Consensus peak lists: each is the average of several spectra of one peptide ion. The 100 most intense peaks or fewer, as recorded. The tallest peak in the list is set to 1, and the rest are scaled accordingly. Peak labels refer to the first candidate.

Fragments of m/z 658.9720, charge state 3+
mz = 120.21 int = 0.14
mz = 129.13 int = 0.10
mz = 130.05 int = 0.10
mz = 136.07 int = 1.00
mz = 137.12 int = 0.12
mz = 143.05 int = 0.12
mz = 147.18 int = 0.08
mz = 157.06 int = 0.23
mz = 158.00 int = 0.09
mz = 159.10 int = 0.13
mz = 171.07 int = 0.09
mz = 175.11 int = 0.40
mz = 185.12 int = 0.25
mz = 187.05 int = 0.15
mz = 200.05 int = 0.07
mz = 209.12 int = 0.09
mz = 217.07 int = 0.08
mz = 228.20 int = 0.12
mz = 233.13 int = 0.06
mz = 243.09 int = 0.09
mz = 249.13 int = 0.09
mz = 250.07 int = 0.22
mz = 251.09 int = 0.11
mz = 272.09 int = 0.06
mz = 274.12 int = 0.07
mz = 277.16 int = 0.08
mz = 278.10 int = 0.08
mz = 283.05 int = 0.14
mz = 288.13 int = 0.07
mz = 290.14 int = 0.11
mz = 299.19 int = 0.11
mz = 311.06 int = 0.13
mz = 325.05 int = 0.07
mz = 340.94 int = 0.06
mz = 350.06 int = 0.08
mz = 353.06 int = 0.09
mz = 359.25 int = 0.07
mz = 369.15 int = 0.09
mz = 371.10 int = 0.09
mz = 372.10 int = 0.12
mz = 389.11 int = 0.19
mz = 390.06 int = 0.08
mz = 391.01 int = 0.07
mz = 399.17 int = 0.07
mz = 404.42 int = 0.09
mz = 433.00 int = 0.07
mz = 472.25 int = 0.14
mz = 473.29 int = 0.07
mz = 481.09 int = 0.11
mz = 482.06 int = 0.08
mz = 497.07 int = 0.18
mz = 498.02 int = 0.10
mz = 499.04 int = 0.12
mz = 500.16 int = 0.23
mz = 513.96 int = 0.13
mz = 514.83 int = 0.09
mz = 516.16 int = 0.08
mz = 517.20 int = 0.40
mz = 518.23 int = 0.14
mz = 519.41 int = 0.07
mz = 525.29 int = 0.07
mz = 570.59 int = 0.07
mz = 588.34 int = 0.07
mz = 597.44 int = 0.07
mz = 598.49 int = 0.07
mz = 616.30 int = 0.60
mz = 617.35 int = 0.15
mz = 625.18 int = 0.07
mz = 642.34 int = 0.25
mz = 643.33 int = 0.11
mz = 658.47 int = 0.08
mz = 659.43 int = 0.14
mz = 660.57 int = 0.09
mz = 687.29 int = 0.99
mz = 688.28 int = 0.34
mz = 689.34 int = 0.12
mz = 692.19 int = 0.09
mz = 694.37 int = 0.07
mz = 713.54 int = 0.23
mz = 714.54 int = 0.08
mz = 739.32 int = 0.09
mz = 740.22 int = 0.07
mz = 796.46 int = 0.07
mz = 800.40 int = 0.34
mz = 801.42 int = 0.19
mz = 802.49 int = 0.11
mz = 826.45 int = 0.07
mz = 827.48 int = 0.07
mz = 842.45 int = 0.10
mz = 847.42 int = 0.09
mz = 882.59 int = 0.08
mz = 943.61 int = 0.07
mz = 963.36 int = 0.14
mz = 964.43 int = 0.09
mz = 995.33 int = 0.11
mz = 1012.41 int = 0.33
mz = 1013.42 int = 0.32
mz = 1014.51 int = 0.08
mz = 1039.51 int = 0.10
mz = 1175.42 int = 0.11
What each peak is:
136.07 Imm-Y
157.06 y_1-H2O+
159.10 Imm-W
175.11 y_1+
272.09 y_2-H2O+
283.05 a_2+
290.14 y_2+
311.06 b_2+
371.10 y_3-H2O+
372.10 y_3-NH3+
389.11 y_3+
497.07 b_3+
500.16 y_4-NH3+
517.20 y_4+
518.23 y_4+ M+1
588.34 b_9++
616.30 y_5+
617.35 y_5+ M+1
625.18 b_4+
687.29 y_6+
688.28 y_6+ M+1
800.40 y_7+
801.42 y_7+ M+1
963.36 y_8+
964.43 y_8+ M+1
1012.41 b_8+
1175.42 b_9+
Sequence: M[Oxidation]YWQNSGEYLAVQVDR
Estimated confidence: 98%
Lower-ranked matches: none close
Modifications: oxidation on M1; Theoretical neutral mass: 1973.8942 Da; Backbone bonds with an ion: 11 of 15

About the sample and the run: Sample species: Zea mays. For these spectra the fragmentation method was HCD. Fragment m/z values are accurate only to about 0.5.